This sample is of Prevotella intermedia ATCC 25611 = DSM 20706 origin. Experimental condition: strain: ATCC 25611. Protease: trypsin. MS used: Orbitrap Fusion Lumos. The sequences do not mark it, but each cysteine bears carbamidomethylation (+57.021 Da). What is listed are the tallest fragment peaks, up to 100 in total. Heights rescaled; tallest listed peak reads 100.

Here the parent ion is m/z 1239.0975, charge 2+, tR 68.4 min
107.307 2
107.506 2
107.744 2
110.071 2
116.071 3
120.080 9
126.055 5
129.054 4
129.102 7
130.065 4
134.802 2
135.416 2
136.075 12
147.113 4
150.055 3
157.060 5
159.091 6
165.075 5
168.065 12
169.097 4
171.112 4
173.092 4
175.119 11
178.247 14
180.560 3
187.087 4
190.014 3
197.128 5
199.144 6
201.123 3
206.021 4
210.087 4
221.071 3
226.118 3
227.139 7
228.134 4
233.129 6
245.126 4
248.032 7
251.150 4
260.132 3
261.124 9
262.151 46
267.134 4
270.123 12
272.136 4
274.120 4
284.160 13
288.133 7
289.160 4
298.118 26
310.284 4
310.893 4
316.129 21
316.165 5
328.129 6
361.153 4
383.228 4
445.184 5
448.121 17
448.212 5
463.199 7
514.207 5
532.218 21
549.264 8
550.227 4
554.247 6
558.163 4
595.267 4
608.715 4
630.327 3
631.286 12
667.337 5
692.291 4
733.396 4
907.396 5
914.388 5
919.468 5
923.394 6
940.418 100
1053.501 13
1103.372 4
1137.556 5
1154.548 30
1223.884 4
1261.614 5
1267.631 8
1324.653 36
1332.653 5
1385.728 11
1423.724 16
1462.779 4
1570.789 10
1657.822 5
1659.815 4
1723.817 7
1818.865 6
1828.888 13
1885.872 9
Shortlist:
#1 [+42.0106]-SWFSVGNSFVGLTIPYMTADSR, probability 90%
Molecular formula: C113H165N27O34S
Calculated mass: 2476.1733 Da
Precursor mass error: +2.9 ppm
Bond coverage: 16 of 21
Precursor neutral mass: 2476.180 Da
Residues whose order the peaks leave open: S1-W2, G6-N7, P15-M17, A19-D20
Assigned peaks: 120.080 F immonium, 136.075 Y immonium, 159.091 W immonium, 171.112 internal GL, 173.092 internal TA, 175.119 y1, 233.129 internal PY-CO, 245.126 y2-NH3, 261.124 internal PY, 262.151 y2, 288.133 a2, 298.118 b2-H2O, 316.129 b2, 445.184 b3-H2O, 448.212 y4, 463.199 b3, 532.218 b4-H2O, 549.264 y5, 550.227 b4, 631.286 b5-H2O, 907.396 b8, 923.394 y8-NH3, 940.418 y8, 1053.501 y9, 1154.548 y10, 1267.631 y11, 1324.653 y12, 1423.724 y13, 1570.789 y14, 1657.822 y15, 1828.888 y17